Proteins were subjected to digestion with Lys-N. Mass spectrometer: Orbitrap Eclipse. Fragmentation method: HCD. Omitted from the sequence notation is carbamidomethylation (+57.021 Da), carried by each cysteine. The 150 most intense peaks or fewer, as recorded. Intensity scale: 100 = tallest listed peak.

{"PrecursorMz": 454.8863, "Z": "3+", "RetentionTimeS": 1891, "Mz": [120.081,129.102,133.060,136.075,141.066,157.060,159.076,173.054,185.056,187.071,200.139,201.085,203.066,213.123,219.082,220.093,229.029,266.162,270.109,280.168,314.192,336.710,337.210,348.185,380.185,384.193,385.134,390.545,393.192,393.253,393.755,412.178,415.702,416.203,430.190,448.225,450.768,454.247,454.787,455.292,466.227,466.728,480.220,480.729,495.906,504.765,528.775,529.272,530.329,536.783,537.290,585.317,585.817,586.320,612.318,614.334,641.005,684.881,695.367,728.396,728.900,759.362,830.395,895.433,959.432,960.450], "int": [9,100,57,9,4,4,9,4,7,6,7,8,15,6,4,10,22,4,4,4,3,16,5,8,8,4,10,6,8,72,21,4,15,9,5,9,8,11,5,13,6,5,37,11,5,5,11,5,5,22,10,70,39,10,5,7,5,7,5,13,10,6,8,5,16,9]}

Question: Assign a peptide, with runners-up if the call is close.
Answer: KHQAFM(ox)AELASN [very strong, 99%]

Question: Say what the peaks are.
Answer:
120.081: immonium F
133.060: y1
203.066: y2-17
220.093: y2
266.162: b2
380.185: b6(2+)
415.702: b7(2+)
416.203: b7(2+) isotope
448.225: b4-17
480.220: b8(2+)
612.318: b5
759.362: b6
830.395: b7
959.432: b8